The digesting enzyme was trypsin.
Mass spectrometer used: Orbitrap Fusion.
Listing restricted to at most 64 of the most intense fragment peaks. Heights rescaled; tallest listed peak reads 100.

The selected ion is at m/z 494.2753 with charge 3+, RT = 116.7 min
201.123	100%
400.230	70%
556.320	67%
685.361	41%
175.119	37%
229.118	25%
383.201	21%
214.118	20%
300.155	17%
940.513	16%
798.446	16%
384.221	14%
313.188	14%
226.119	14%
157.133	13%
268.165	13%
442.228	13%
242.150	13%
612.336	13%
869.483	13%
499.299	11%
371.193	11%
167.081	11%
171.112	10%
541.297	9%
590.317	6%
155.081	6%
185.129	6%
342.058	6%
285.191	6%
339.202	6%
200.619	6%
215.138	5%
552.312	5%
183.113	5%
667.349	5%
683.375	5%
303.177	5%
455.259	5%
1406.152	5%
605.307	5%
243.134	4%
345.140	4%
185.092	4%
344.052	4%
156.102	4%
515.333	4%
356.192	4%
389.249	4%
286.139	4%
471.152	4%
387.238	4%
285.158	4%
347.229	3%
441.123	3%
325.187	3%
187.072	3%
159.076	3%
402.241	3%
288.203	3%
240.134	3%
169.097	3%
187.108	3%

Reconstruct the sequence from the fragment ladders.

For precursor m/z 494.2753 and charge 3+: neutral mass 1479.804 Da.

y series, C-terminal end first, starting from the mass of water plus a proton (19.018):
y1 175.119: +156.101 = R
y2 303.177: +128.058 = Q
y3 400.230: +97.053 = P
y4 499.299: +99.069 = V
y5 556.320: +57.021 = G
y6 685.361: +129.041 = E
y7 798.446: +113.085 = L/I
y8 869.483: +71.037 = A
y9 940.513: +71.030 = A
From: last y ion; to: whole peptide (MH+); difference: 540.30 = an unassigned stretch

Stepping through the b ions from the N-terminus, beginning from a proton (1.007):
b2 229.118: +228.111 = a gap, perhaps D + L/I, or E + V, or M + P
b3 300.155: +71.037 = A
b4 371.193: +71.038 = A
b5 442.228: +71.035 = A
b6 541.297: +99.069 = V
b7 612.336: +71.039 = A
b8 683.375: +71.039 = A

The steps fix [228.111]AAAVAALEGVPQR, where a mass stands for residues that they leave open. I and L are not distinguished.

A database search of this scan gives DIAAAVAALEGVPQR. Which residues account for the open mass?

DI weighs 228.111, for the gap of 228.111.
Peptide mass: 1479.805 Da (calculated).

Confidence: 0.99
Peak annotations:
201.12  a2
400.23  y3
556.32  y5
685.36  y6
175.12  y1
229.12  b2
383.20  y3-NH3
214.12  int(AAA)
300.16  b3
940.51  y9
798.45  y7
313.19  int(AAAV)
226.12  int(PQ)
157.13  int(IA-CO)
442.23  b5
242.15  int(AAV)
612.34  b7
869.48  y8
499.30  y4
371.19  b4
171.11  int(AV)
541.30  b6
185.13  int(IA)
200.62  y3++
215.14  int(LE-CO)
667.35  y6-H2O
683.38  b8
303.18  y2
243.13  int(LE)
286.14  int(EGV)
325.19  int(VPQ)
187.07  int(EG)
159.08  int(EG-CO)